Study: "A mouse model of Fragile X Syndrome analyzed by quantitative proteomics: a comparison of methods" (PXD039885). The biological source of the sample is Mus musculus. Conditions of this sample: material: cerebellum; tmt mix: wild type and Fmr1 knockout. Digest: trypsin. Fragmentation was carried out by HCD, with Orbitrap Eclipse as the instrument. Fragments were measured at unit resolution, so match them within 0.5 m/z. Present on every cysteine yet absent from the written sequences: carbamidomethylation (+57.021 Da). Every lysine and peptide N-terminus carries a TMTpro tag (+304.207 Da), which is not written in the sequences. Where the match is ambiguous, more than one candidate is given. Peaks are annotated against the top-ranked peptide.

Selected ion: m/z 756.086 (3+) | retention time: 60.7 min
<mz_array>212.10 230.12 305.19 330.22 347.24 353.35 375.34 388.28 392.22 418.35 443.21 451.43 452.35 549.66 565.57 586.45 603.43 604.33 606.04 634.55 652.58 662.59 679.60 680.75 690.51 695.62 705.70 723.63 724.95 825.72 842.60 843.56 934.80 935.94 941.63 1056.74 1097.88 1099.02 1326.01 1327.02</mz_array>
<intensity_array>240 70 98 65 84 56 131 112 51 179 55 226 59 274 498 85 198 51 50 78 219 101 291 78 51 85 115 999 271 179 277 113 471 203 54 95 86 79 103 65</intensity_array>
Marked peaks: 723.63 = b4 | 565.57 = y2 or b2 | 934.80 = b6 | 679.60 = y3 | 842.60 = y4 | 549.66 = b7²⁺ | 451.43 = y1 | 652.58 = b3 | 935.94 = b6 13C | 418.35 = b1 | 705.70 = b4-H2O | 843.56 = y4 13C | 1326.01 = b9 | 662.59 = y3-NH3 | 1056.74 = y6 | 1097.88 = b7 | 695.62 = a4 | 634.55 = b3-H2O | 680.75 = y3 13C | 1327.02 = b9 13C | 452.35 = y1 13C | 941.63 = y5 | 606.04 = b8²⁺
Candidates, best first:
1. IFSAPNYLDVYNNK: very strong, 99%
Modifications: only the fixed ones; Bonds covered: 10 of 13; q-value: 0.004